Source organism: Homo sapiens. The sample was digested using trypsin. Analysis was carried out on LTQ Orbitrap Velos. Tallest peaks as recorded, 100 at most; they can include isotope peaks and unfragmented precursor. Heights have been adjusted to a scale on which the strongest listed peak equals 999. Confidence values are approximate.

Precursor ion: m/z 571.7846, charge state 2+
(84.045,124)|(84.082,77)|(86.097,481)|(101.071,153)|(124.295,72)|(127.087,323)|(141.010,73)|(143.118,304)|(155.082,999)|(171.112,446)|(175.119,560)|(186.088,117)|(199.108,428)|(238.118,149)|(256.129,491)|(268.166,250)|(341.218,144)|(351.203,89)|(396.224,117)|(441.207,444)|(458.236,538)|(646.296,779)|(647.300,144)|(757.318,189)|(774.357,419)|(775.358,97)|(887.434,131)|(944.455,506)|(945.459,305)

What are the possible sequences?
TPGLQGMPGER - very strong

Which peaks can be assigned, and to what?
175.119: y1; 458.236: y4; 646.296: y6; 774.357: y7; 887.434: y8; 944.455: y9; 199.108: b2; 256.129: b3; 441.207: y4-NH3; 238.118: b3-H2O; 351.203: b4-H2O; 171.112: a2; 127.087: int PG-CO; 155.082: int PG; 186.088: int QG; 268.166: int PGL; 396.224: int PGLQ; 84.045: immonium E-H2O; 86.097: immonium L/I; 101.071: immonium Q; 647.300: y6 isotope; 775.358: y7 isotope; 945.459: y9 isotope

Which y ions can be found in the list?
y1, y4, y6, y7, y8 and y9.